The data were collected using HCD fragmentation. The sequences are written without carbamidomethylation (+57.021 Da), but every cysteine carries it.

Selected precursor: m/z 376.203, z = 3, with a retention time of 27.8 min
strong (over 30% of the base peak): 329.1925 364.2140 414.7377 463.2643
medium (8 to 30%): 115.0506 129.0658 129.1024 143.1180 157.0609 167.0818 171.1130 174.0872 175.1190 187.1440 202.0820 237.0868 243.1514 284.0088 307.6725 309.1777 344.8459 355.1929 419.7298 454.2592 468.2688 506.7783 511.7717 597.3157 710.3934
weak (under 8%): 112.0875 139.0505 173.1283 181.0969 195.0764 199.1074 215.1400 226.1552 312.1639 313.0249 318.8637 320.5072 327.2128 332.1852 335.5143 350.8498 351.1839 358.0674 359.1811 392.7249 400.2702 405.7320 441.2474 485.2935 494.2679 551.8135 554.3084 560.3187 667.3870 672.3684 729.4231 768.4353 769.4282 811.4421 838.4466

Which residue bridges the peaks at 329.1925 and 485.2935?
The match is arginine (R): gap 156.1010, residue mass 156.1011.

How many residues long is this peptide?
10 residues.

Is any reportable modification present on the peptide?
No, there is none to report.

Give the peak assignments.
m/z 175.12: y1
m/z 329.19: y3
m/z 485.29: y4
m/z 243.15: y4^2
m/z 307.67: y5^2
m/z 364.21: y6^2
m/z 414.74: y7^2
m/z 463.26: y8^2
m/z 309.18: y8^3
m/z 506.78: y9^2
m/z 202.08: b2
m/z 312.16: y3-NH3
m/z 468.27: y4-NH3
m/z 597.32: y5-NH3
m/z 710.39: y6-NH3
m/z 811.44: y7-NH3
m/z 405.73: y7-H2O^2
m/z 454.26: y8-H2O^2
m/z 174.09: a2
m/z 171.11: int(PT-CO)
m/z 181.10: int(PT-H2O)
m/z 187.14: int(TL-CO)
m/z 199.11: int(PT)
m/z 215.14: int(TL)
m/z 112.09: immonium R-NH3

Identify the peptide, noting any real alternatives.
NSPTLERPGR - 99%